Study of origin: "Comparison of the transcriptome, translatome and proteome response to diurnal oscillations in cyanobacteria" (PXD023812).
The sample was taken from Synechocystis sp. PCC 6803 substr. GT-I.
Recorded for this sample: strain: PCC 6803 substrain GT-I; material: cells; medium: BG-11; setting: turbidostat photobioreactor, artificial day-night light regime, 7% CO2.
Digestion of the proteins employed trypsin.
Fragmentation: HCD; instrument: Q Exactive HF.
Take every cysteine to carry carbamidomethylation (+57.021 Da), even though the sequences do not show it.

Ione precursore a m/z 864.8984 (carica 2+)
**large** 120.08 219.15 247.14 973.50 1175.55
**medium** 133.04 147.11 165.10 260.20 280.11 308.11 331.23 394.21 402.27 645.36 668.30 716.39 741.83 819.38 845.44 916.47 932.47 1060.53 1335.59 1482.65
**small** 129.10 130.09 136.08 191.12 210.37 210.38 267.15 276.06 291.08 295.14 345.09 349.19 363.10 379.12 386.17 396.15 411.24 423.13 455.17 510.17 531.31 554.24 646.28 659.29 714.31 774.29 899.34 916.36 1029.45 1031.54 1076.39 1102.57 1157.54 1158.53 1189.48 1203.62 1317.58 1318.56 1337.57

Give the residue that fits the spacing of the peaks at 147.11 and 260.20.
Gap of 113.09 observed, consistent with residue mass 113.08 for leucine or isoleucine (L/I).

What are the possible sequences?
* VFFCN[Deamidated]SGAEANEAAIK (high, 99%)

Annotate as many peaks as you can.
120.08 [immonium F], 129.10 [y1-H2O], 130.09 [y1-NH3], 133.04 [immonium C(cam)], 147.11 [y1], 219.15 [a2], 247.14 [b2], 260.20 [y2], 267.15 [internal-FF-CO], 276.06 [internal-CN[Deamidated]], 280.11 [internal-FC-CO], 295.14 [internal-FF], 308.11 [internal-FC], 331.23 [y3], 345.09 [internal-CN[Deamidated]S-H2O], 363.10 [internal-CN[Deamidated]S], 386.17 [internal-AEAN], 394.21 [b3], 402.27 [y4], 423.13 [internal-FCN[Deamidated]], 455.17 [internal-FFC], 510.17 [internal-FCN[Deamidated]S], 531.31 [y5], 554.24 [b4], 645.36 [y6], 659.29 [y13-H2O(2+)], 668.30 [y13(2+)], 716.39 [y7], 741.83 [y14(2+)], 845.44 [y8], 916.47 [y9], 973.50 [y10], 1060.53 [y11], 1157.54 [y12-H2O], 1158.53 [y12-NH3], 1175.55 [y12], 1317.58 [y13-H2O], 1318.56 [y13-NH3], 1335.59 [y13], 1482.65 [y14]